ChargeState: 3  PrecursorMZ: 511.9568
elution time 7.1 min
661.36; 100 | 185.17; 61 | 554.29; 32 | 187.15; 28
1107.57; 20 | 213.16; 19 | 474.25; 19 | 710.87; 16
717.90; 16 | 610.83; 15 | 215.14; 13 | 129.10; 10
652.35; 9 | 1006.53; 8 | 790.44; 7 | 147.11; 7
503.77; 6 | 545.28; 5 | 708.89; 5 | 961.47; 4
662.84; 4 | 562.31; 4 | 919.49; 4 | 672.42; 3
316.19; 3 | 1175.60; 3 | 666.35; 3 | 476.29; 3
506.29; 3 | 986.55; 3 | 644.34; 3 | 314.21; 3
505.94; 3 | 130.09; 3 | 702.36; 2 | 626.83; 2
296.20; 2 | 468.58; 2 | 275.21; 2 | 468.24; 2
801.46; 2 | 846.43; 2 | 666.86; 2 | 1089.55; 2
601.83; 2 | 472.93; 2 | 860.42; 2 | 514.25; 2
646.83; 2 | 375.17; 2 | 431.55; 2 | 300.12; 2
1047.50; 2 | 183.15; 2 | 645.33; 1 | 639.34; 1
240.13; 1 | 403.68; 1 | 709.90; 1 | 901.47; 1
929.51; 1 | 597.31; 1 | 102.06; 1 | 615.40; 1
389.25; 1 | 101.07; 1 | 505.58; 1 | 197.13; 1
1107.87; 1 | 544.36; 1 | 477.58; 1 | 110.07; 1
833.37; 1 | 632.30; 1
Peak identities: y1 147.11, y2 275.21, y3 389.25, y4 476.29, y7 790.44, y8 919.49, y9 1006.53, y9(2+) 503.77, y10 1107.57, y10(2+) 554.29, y11(2+) 610.83, y12(2+) 661.36, y13(2+) 717.90, b2 213.16, b3 314.21, y1-H2O 129.10, y1-NH3 130.09, y6-H2O 644.34, y6-NH3 645.33, y8-H2O 901.47, y10-H2O 1089.55, y10-H2O(2+) 545.28, y11-H2O(2+) 601.83, y12-H2O(2+) 652.35, y13-H2O(2+) 708.89, b3-H2O 296.20, a2 185.17, precursor-NH3(3+) 506.29, int(IT-CO) 187.15, int(IT-H2O) 197.13, int(IT) 215.14, int(TIT) 316.19, imm. E 102.06
Peptide: VITITSEKGESNKK 99%
Modifications: none
Formula: C65H116N18O24
Calculated mass: 1532.8410 Da
Error: +4.9 ppm
Matched intensity: 78%
Backbone bonds with an ion: 11 of 13
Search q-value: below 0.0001
Measured neutral mass: 1532.849 Da
Residues the ladder does not order: K8-E10
Likely also present: LPAEHGQEGAQLRK (3+), giving y5 615.40, y6 672.42, y7 801.46, y9 986.55

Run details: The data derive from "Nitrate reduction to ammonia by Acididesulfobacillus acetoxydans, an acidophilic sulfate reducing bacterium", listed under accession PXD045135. Organism of origin: Acididesulfobacillus acetoxydans. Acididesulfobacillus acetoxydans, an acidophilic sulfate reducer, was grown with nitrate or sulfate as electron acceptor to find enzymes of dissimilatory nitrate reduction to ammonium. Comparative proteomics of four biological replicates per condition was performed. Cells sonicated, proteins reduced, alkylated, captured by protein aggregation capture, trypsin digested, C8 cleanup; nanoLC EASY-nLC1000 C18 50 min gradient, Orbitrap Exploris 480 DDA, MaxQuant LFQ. Recorded for this sample: strain: DSM 29876; material: cells; medium: anoxic basal medium with glycerol and yeast extract; time: mid-exponential phase; treatment: sulfate as electron acceptor (20 mM sulfate). Proteolysis was carried out with trypsin. MS/MS on Orbitrap Exploris 480, fragmentation by HCD.